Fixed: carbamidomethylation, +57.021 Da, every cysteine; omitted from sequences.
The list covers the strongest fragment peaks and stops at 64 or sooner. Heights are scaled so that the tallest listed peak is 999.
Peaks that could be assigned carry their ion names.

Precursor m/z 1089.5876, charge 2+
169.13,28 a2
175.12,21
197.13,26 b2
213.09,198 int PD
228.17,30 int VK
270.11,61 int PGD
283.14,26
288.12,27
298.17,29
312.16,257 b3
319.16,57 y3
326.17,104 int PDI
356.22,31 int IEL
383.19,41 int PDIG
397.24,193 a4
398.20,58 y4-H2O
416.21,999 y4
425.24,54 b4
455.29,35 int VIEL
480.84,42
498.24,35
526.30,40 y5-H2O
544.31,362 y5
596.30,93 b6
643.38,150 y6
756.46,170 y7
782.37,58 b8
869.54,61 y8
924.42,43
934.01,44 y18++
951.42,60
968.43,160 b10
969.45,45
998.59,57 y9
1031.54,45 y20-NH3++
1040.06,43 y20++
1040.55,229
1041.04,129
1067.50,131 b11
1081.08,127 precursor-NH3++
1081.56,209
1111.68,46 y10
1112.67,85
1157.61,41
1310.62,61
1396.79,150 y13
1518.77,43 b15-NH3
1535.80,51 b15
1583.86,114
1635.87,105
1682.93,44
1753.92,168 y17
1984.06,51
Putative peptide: VPDIGNGEGEVIELLVKPGDK
Estimated probability: 99%
Not ruled out: none close
Modified residues: none
Chemical formula: C96H160N24O33
Calculated monoisotopic mass: 2177.1580 Da
Precursor mass error: +1.2 ppm
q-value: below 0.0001
Protein's organism: Pseudomonas aeruginosa
Neutral mass: 2177.161 Da

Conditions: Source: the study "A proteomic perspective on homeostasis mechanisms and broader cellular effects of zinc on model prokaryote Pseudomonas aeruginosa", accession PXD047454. The sample was taken from Pseudomonas aeruginosa PAO1. Enzyme used for proteolysis: trypsin. Instrument | Q Exactive.